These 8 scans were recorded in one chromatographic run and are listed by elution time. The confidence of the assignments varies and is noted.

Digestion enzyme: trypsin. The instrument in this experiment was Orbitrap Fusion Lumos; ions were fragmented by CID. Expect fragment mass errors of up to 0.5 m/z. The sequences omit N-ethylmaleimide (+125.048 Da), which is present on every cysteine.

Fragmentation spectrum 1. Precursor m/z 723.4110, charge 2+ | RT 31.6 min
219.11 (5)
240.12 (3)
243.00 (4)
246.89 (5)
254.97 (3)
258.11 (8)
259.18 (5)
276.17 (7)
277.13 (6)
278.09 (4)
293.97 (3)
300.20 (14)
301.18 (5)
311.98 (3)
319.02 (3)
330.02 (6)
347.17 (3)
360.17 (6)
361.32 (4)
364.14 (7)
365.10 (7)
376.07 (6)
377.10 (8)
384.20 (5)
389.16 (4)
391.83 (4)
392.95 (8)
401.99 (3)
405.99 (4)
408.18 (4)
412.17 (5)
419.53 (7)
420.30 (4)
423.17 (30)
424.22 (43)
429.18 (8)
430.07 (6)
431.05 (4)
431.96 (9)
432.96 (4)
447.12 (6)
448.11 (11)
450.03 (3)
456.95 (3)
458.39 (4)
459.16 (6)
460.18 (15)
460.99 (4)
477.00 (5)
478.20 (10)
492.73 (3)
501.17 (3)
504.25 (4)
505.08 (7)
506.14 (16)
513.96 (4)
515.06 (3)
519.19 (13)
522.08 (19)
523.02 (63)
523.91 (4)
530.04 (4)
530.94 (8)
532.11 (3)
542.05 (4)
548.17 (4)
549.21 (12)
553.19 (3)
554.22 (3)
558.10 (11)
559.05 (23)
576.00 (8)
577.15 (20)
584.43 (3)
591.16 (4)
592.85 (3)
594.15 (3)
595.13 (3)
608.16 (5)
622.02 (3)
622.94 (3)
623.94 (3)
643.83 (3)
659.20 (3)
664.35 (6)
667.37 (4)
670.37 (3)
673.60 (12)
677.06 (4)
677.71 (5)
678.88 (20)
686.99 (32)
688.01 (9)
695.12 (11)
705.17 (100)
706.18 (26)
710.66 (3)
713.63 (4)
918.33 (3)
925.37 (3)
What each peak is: none
Match: unassigned

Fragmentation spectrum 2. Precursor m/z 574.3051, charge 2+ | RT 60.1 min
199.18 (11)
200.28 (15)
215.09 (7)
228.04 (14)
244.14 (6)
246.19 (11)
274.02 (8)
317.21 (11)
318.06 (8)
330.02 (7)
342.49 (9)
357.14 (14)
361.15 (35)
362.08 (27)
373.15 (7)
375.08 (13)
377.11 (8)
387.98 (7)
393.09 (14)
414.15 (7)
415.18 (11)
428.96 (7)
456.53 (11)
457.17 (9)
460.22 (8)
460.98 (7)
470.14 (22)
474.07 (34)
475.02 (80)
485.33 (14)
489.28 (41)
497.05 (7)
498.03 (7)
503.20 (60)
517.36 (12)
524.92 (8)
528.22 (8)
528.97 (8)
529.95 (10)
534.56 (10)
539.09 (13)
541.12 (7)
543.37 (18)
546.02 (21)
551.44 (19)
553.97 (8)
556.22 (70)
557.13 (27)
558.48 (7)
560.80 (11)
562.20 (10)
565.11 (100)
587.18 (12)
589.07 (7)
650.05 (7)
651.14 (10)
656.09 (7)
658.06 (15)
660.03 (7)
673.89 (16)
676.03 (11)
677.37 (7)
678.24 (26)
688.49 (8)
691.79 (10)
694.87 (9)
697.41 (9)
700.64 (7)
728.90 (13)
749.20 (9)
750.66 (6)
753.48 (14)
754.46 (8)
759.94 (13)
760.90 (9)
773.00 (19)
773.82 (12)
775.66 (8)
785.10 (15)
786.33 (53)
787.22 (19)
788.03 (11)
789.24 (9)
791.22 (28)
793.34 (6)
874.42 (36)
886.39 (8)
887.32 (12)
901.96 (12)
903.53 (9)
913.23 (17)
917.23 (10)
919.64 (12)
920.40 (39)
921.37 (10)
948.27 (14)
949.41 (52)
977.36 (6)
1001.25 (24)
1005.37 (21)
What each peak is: 228.04 y2-18, 274.02 b3, 361.15 y3, 375.08 b4, 474.07 y4, 503.20 y9^2+, 565.11 precursor-18^2+, 587.18 y5, 656.09 b7-18, 658.06 y6, 874.42 y8, 1001.25 b10, 1005.37 y9
Match: AAMTDALLDVK (99%)

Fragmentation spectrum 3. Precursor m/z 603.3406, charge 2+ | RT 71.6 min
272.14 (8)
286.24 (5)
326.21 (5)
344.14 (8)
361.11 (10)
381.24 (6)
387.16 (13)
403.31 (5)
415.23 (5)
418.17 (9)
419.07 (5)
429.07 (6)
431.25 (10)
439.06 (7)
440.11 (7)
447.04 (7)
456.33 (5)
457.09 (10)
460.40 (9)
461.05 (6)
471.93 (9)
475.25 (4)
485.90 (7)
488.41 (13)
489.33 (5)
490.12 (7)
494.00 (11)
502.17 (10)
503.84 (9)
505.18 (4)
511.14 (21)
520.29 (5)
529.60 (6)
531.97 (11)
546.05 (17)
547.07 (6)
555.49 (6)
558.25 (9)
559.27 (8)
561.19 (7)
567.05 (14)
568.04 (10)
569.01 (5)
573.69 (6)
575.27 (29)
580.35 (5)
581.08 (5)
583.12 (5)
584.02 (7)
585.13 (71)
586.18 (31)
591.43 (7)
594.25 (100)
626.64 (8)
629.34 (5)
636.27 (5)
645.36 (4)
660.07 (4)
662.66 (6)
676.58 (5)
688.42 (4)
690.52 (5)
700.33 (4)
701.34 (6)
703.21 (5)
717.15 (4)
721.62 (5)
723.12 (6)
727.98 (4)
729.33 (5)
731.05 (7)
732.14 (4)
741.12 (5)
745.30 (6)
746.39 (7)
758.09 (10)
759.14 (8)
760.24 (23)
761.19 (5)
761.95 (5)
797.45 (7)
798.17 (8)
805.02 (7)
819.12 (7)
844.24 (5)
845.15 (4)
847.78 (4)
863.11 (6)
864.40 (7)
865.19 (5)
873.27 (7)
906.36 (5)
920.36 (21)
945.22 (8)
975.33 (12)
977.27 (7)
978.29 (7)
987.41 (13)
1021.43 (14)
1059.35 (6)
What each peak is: none
Match: no peptide assigned

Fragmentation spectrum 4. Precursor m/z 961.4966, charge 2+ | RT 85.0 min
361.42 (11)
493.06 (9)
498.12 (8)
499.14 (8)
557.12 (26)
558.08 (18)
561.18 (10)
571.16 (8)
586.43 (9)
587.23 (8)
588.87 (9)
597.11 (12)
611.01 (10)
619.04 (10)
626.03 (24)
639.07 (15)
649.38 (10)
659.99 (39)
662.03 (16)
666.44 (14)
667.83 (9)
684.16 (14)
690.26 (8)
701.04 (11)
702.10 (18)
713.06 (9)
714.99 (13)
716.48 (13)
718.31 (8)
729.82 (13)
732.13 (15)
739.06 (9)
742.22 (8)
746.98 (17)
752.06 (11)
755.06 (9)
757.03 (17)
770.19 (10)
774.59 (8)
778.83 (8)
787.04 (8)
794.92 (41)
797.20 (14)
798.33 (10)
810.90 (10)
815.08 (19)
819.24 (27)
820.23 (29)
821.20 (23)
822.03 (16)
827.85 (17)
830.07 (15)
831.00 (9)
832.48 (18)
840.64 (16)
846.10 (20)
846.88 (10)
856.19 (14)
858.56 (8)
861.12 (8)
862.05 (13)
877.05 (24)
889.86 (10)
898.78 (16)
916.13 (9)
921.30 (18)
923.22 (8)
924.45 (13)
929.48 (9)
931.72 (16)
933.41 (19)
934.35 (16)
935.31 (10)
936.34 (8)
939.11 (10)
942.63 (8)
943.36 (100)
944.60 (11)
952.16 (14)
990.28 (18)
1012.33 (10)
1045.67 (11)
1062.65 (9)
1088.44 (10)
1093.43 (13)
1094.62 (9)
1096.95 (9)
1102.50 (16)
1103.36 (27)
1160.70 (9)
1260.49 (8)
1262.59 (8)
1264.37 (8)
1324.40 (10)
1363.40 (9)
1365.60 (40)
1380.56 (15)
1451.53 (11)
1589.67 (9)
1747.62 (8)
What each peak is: none
Match: no reliable match

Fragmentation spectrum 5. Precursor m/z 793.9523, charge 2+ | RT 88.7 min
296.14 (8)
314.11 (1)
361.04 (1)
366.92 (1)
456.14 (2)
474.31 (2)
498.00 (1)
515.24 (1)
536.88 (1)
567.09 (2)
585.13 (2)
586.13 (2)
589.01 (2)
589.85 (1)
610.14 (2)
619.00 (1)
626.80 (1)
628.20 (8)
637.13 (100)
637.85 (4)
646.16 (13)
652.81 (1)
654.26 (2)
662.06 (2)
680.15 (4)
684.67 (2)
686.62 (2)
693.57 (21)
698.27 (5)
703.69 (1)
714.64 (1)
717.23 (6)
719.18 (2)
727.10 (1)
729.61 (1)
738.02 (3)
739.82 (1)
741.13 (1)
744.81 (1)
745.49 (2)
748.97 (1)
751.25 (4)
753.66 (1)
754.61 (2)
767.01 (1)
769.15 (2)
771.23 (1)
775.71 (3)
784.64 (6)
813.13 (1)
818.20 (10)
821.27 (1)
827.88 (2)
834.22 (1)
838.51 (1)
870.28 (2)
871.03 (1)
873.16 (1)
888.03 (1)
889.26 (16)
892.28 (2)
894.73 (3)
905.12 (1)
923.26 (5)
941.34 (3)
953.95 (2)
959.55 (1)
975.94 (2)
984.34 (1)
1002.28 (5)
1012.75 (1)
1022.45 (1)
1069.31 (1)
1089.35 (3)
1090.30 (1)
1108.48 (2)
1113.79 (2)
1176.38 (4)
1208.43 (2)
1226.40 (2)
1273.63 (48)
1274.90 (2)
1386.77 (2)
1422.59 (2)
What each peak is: none
Match: no confident match

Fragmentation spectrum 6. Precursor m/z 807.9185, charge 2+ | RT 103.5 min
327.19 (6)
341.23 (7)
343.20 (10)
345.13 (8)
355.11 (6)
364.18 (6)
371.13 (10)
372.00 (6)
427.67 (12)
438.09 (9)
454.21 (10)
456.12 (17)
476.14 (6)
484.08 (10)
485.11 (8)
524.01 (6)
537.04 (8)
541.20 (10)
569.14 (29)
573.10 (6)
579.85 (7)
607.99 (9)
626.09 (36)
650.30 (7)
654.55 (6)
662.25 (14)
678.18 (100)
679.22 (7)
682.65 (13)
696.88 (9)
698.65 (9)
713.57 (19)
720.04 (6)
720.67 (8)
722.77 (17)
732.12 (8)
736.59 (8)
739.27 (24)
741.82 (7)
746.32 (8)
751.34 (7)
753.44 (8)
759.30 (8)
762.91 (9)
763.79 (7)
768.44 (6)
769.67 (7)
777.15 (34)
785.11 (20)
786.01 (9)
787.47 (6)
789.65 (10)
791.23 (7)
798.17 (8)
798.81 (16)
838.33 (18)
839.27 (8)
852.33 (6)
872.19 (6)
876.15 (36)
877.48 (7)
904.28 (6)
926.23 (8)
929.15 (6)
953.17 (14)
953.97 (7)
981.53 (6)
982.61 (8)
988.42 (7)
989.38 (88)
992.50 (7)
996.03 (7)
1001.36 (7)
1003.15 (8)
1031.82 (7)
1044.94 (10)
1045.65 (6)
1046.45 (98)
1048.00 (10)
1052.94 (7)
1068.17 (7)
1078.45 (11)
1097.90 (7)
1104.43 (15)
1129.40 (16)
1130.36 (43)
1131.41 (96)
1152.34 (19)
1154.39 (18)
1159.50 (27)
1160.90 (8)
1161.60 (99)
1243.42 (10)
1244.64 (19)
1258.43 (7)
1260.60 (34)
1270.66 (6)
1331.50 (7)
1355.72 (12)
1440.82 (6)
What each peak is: none
Match: unidentified

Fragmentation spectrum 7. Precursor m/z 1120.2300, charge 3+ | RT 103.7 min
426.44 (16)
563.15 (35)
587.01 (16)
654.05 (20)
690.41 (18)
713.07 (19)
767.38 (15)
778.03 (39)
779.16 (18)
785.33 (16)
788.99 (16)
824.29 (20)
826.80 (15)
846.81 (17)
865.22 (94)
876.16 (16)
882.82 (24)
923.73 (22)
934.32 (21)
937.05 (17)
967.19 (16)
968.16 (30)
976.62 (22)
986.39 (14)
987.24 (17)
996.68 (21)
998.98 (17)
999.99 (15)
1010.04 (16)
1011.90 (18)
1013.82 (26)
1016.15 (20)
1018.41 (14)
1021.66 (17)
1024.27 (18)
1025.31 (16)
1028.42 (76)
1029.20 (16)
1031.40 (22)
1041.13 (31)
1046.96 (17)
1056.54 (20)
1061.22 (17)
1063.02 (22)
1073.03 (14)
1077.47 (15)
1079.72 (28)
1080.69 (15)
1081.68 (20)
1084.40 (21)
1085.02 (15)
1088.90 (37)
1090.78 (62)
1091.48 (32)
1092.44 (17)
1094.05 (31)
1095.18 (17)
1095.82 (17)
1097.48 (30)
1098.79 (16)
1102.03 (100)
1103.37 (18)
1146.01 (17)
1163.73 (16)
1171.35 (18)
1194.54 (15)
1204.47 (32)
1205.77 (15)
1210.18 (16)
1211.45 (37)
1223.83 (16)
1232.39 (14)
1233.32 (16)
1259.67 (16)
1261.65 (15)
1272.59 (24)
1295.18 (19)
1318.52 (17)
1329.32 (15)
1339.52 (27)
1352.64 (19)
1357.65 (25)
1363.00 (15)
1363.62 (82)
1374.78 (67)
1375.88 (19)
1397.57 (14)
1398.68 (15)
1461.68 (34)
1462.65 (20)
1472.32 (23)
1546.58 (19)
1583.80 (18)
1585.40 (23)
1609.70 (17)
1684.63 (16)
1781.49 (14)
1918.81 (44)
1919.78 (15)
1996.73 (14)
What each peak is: none
Match: unknown

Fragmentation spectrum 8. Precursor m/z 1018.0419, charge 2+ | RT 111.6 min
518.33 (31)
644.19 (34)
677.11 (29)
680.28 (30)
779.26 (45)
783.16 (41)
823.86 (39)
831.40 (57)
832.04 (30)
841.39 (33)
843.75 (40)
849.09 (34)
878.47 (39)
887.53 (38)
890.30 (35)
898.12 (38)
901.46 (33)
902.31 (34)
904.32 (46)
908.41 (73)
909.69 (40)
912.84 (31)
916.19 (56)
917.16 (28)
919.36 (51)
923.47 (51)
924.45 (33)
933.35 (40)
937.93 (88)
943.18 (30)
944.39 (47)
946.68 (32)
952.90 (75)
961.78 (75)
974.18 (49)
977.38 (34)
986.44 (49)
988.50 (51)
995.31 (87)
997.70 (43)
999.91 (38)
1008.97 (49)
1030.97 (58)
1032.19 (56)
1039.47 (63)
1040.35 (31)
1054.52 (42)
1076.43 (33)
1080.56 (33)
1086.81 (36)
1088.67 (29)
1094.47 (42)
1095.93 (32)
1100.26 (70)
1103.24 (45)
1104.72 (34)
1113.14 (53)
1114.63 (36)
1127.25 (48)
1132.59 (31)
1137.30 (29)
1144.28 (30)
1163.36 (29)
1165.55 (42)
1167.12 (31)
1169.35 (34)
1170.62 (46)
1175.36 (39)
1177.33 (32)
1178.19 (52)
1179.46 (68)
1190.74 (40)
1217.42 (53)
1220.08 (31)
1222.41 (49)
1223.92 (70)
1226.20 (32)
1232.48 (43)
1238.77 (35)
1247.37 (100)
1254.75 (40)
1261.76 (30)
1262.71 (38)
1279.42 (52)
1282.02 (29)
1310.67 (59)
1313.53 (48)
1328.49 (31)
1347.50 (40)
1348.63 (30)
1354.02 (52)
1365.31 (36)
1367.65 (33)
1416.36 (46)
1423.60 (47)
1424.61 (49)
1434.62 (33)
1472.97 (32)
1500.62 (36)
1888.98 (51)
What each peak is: 779.26 y6, 908.41 y7, 1008.97 precursor-18^2+, 1094.47 y9, 1310.67 y11, 1423.60 y12, 1424.61 y12 isotope, 1500.62 b14, 1888.98 b17
Match: GQLEAILSEVSEMIQLFK (90%)